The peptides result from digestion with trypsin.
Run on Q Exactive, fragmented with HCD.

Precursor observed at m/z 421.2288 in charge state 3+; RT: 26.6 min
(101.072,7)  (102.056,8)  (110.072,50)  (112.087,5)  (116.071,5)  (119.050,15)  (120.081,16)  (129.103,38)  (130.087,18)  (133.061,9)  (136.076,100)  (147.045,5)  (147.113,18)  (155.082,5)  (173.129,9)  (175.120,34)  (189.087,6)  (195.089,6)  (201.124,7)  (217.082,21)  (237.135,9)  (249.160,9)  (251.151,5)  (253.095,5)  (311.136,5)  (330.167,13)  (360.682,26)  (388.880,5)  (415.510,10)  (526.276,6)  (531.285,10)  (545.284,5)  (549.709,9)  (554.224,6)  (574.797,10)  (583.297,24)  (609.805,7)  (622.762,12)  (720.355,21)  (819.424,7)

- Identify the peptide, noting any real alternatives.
  #1 ISELVHGHVDR - near certain, 99%

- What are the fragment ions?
  imm E at 102.056 | imm H at 110.072 | imm R-NH3 at 112.087 | a(2) at 173.129 | y(1) at 175.120 | b(2) at 201.124 | b(3) at 330.167 | y(6) 2+ at 360.682 | y(4) at 526.276 | y(9) 2+ at 531.285 | y(10) 2+ at 574.797 | y(5) at 583.297 | y(6) at 720.355 | y(7) at 819.424

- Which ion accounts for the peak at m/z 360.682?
  m/z 360.682 is due to y(6) 2+, that is, the last 6 residues (HGHVDR), charge 2+.

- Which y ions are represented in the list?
  y1, y4, y5, y6, y7, y9 and y10.